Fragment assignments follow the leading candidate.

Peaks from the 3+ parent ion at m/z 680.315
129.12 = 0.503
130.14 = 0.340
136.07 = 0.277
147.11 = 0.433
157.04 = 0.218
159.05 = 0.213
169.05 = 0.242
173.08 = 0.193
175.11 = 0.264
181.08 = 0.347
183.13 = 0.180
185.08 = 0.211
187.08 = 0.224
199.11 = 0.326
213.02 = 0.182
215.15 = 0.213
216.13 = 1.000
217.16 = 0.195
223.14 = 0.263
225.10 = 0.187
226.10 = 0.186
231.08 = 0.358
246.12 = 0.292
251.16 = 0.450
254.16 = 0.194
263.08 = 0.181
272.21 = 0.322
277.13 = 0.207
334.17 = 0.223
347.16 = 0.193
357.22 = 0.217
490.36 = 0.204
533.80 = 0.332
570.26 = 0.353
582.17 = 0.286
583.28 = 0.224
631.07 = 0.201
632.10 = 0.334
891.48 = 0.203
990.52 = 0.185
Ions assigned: none
Candidate peptides: no confident match
Neutral mass: 2037.923 Da

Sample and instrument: The biological material was derived from Mus musculus. Measurements were performed with Orbitrap Fusion Lumos as the instrument. Low-resolution MS/MS; allow 0.5 m/z on fragment masses.